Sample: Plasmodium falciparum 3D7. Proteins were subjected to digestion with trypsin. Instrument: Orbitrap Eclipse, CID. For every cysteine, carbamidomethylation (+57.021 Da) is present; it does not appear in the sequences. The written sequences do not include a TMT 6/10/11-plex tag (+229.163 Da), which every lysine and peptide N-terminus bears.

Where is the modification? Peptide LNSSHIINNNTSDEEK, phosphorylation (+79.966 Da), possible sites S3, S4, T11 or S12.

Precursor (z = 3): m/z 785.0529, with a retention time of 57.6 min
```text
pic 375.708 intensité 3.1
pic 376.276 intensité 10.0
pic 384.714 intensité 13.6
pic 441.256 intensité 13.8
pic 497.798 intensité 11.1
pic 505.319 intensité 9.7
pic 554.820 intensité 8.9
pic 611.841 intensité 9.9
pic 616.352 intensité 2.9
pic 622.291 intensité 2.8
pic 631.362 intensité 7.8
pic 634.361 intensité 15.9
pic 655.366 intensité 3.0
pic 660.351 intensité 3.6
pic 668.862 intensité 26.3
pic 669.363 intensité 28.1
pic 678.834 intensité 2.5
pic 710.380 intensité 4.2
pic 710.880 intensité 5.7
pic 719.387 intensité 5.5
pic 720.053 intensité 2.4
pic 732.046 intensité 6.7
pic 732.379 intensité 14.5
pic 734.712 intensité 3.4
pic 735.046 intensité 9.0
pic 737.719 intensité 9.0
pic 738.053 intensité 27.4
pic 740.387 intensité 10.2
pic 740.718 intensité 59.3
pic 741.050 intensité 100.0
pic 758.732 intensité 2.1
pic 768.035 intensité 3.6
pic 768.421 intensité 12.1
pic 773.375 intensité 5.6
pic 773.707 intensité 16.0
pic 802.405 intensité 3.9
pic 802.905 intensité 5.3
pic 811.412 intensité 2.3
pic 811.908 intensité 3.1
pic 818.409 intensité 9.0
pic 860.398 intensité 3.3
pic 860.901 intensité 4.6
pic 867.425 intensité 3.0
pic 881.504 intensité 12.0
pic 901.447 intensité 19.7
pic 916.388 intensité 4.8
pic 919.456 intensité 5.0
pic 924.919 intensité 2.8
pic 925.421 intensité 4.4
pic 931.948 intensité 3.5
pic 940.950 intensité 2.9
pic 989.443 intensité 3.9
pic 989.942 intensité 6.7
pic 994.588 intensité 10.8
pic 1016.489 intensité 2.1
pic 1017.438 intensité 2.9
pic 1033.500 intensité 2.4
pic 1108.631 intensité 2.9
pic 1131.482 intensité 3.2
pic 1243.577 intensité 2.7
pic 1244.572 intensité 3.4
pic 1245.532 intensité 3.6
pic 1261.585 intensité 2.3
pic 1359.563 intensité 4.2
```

Evidence: b11²⁺ at 719.387 and y5 at 916.388. Fits S12. Does not fit T11. It is S12, and not S4, that fits b5²⁺ at 384.714, b6²⁺ at 441.256 and b10²⁺ at 668.862. Placement on S12 fits b5²⁺ at 384.714, b6²⁺ at 441.256 and b10²⁺ at 668.862; placement on S3 does not. So it is S12: LNSSHIINNNTS(ph)DEEK.

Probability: 0.98
Marked peaks:
375.708 b5-H2O²⁺
376.276 y1
384.714 b5²⁺
441.256 b6²⁺
497.798 b7²⁺
505.319 y2
554.820 b8²⁺
611.841 b9²⁺
616.352 y3-H2O
631.362 b4
634.361 y3
660.351 b10-NH3²⁺
668.862 b10²⁺
669.363 b10²⁺ M+1
710.380 b11-H2O²⁺
710.880 b11-NH3²⁺
719.387 b11²⁺
768.421 b5
811.412 b13-H3PO4²⁺
811.908 b13-H3PO4²⁺ M+1
818.409 y5-H3PO4
860.398 b13²⁺
860.901 b13²⁺ M+1
881.504 b6
916.388 y5
919.456 y6-H3PO4
924.919 b14²⁺
925.421 b14²⁺ M+1
989.443 b15²⁺
989.942 b15²⁺ M+1
994.588 b7
1017.438 y6
1033.500 y7-H3PO4
1108.631 b8
1131.482 y7
1245.532 y8
1261.585 y9-H3PO4
1359.563 y9